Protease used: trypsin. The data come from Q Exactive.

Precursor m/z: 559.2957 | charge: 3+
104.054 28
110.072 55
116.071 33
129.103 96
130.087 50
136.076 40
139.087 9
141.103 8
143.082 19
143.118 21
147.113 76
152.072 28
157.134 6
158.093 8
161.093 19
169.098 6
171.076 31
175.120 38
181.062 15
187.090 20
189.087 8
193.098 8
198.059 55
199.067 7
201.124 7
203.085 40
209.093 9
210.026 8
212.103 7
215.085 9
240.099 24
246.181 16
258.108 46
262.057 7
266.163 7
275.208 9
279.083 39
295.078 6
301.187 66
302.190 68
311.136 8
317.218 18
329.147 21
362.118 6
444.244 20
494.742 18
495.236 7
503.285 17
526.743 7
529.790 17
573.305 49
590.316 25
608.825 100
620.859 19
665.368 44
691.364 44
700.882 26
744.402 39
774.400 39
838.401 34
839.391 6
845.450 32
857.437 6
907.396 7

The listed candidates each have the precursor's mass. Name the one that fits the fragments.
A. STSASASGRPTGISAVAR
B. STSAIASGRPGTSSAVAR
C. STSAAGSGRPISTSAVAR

Answer: B
b and y ions matched to peaks: 6 for A, 9 for B and 7 for C.

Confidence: firm
Explained peaks: 175.120 = y1 | 845.450 = y9 | 529.790 = y11 2+ | 573.305 = y12 2+ | 608.825 = y13 2+ | 665.368 = y14 2+ | 700.882 = y15 2+ | 744.402 = y16 2+ | 189.087 = b2 | 158.093 = y1-NH3 | 171.076 = b2-H2O | 258.108 = b3-H2O | 329.147 = b4-H2O | 161.093 = a2